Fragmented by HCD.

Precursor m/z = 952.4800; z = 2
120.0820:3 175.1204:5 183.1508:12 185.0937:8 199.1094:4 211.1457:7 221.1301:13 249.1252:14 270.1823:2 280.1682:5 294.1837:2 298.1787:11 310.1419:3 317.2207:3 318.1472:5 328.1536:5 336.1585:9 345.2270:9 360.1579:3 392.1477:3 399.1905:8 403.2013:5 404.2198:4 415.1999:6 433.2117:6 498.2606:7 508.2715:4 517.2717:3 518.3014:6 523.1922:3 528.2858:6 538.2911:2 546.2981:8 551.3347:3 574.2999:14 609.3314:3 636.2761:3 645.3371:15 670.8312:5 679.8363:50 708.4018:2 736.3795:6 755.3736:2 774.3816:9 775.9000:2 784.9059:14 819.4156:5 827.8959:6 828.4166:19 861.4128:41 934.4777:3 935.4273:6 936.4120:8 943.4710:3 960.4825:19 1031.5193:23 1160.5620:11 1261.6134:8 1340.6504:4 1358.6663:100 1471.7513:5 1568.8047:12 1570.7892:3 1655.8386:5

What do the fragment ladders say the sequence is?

Precursor record: m/z 952.4800 | charge 2+ | neutral mass 1902.945 Da.

Here is the y series, read from the C-terminus and starting from water plus a proton (19.018):
y1 175.1204: +156.1026 = R
y3 345.2270: +170.1066 = a gap that may be A + V, or G + L/I (this step gives no order)
y5 517.2717: +172.0447 = a gap that may be D + G (this step gives no order)
y6 574.2999: +57.0282 = G
y7 645.3371: +71.0372 = A
y8 774.3816: +129.0445 = E
y9 861.4128: +87.0312 = S
y10 960.4825: +99.0697 = V
y11 1031.5193: +71.0368 = A
y12 1160.5620: +129.0427 = E
y13 1261.6134: +101.0514 = T
y14 1358.6663: +97.0529 = P
y15 1471.7513: +113.0850 = L/I
y16 1568.8047: +97.0534 = P
y17 1655.8386: +87.0339 = S
Subtract the last y ion from the whole peptide (MH+): 248.11 = a gap that may be F + T (this step gives no order)

b series, N-terminal residue first, counted from a proton (1.007):
b2 249.1252: +248.1179 = a gap that may be F + T (this step gives no order)
b3 336.1585: +87.0333 = S
b4 433.2117: +97.0532 = P
b5 546.2981: +113.0864 = L/I

That gives [gap 248.1179]SPLPTEAVSEAG[gap 172.0447][gap 170.1066]R; these steps do not settle the rest. L is written for L/I.

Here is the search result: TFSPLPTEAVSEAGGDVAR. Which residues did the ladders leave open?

248.1179 = TF (calculated 248.116)
172.0447 = GD (calculated 172.048)
170.1066 = VA (calculated 170.106)
Calculated mass 1902.932 Da; observed 1902.945 Da.

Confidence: high
Assignments: {"120.0820": "imm. F", "175.1204": "y1", "183.1508": "PL-CO internal", "185.0937": "SP internal", "199.1094": "PT internal", "211.1457": "PL internal", "221.1301": "a2", "249.1252": "b2", "280.1682": "SPL-H2O internal", "298.1787": "SPL internal", "310.1419": "PTE-H2O internal", "318.1472": "b3-H2O", "328.1536": "PTE internal", "336.1585": "b3", "345.2270": "y3", "399.1905": "PTEA internal", "415.1999": "b4-H2O", "433.2117": "b4", "498.2606": "PTEAV internal", "517.2717": "y5", "518.3014": "a5", "528.2858": "b5-H2O", "538.2911": "PLPTE internal", "546.2981": "b5", "574.2999": "y6", "609.3314": "PLPTEA internal", "645.3371": "y7", "670.8312": "y14-H2O++", "679.8363": "y14++", "736.3795": "y15++", "774.3816": "y8", "775.9000": "y16-H2O++", "784.9059": "y16++", "819.4156": "y17-H2O++", "828.4166": "y17++", "861.4128": "y9", "943.4710": "precursor-H2O++", "960.4825": "y10", "1031.5193": "y11", "1160.5620": "y12", "1261.6134": "y13", "1340.6504": "y14-H2O", "1358.6663": "y14", "1471.7513": "y15", "1568.8047": "y16", "1655.8386": "y17"}